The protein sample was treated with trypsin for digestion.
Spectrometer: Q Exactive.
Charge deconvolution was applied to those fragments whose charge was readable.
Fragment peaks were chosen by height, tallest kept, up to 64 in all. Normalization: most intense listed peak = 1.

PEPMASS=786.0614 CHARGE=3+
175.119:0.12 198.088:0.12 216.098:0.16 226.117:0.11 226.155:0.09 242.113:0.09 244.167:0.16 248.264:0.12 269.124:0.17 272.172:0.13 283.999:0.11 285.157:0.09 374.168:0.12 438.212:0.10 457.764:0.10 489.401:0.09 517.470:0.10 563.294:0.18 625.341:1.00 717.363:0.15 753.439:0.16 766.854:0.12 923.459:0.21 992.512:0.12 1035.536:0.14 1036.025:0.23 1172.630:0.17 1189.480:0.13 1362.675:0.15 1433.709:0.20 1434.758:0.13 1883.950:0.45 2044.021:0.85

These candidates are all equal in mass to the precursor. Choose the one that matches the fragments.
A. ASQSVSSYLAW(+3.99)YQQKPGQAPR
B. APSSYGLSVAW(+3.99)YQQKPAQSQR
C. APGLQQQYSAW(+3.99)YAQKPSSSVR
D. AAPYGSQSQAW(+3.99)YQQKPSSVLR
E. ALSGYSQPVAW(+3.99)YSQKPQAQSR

A, i.e. ASQSVSSYLAW(+3.99)YQQKPGQAPR.

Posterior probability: 90%
Ions assigned: [(175.119, "y1"), (272.172, "y2"), (625.341, "y6"), (753.439, "y7"), (1172.630, "y10"), (1362.675, "y11"), (1433.709, "y12"), (717.363, "y12 2+"), (1883.950, "y16"), (1035.536, "y18 2+"), (374.168, "b4"), (923.459, "b9"), (992.512, "y9-NH3"), (269.124, "b3-H2O"), (198.088, "int(SQ-H2O)"), (216.098, "int(SQ)"), (226.155, "int(KP)")]